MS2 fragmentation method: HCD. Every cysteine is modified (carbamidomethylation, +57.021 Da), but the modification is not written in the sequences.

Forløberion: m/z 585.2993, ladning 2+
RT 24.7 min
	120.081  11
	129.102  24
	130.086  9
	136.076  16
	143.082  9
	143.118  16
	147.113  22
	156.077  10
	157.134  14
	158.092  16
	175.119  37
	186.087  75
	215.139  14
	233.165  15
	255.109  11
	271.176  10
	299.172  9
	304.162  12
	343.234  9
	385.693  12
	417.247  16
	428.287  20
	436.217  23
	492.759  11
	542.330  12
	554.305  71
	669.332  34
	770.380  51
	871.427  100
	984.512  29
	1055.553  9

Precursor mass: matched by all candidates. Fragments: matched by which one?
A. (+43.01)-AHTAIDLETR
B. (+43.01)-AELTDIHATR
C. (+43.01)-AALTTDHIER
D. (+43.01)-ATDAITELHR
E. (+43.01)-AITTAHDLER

C, sequence (+43.01)-AALTTDHIER.

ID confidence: confident, 99%
Labelled peaks:
y7 871.427
b2 186.087
y4 554.305
y6 770.380
y1 175.119
y5 669.332
y8 984.512
y7++ 436.217
a2 158.092
y3 417.247
internal LT 215.139
y6++ 385.693
y2 304.162
y8++ 492.759
a3 271.176
b3 299.172
y9 1055.553